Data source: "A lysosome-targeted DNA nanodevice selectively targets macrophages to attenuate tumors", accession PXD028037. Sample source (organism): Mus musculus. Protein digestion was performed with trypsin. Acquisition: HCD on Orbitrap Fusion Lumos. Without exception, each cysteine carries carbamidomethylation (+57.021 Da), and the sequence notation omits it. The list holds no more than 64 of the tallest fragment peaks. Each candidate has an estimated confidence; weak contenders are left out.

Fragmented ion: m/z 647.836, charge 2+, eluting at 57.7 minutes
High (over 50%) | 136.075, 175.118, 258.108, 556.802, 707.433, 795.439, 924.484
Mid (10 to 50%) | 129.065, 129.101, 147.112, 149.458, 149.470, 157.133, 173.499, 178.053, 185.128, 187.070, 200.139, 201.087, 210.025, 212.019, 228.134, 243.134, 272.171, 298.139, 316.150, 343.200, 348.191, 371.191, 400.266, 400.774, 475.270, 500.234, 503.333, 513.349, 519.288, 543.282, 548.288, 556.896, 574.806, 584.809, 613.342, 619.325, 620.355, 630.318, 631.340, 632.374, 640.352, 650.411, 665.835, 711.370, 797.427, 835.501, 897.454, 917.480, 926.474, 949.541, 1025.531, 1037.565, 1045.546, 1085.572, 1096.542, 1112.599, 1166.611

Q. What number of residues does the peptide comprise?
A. Its length is 11 residues.

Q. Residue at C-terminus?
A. Arginine (R)

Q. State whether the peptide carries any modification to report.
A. None.

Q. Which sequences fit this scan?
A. {"GAELEYESLKR": "99%"}

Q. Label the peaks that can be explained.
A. 129.065 b2, 136.075 immonium Y, 175.118 y1, 258.108 b3, 343.200 a4, 371.191 b4, 500.234 b5, 503.333 y4, 519.288 y8++, 574.806 y9-H2O++, 619.325 y10++, 632.374 y5, 795.439 y6, 924.484 y7, 1037.565 y8, 1166.611 y9